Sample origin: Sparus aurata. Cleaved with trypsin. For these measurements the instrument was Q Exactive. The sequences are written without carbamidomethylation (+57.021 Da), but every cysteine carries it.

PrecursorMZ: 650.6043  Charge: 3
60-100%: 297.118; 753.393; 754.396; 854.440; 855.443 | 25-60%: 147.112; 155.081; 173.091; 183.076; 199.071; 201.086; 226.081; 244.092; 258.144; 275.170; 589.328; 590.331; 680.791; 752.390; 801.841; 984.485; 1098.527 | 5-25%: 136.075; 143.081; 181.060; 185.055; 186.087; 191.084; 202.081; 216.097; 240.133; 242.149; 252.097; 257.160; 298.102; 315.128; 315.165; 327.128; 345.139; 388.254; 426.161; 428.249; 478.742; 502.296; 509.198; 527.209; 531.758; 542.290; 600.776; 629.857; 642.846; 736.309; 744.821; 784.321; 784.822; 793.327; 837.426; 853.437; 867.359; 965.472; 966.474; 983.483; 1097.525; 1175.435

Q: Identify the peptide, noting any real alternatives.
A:
1) (ac)-SSMNQCEDREEGGPPSK	confident

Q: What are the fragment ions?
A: 147.112 y1 | 428.249 y4 | 542.290 y6 | 478.742 y9++ | 600.776 y11++ | 680.791 y12++ | 744.821 y13++ | 801.841 y14++ | 867.359 y15++ | 736.309 y13-NH3++ | 793.327 y14-NH3++ | 199.071 b2-H2O

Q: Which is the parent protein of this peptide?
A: B30.2/SPRY domain-containing protein (LOC115577016, A0A671YUR1), residues 19 to 35 (shared; other genes: 28).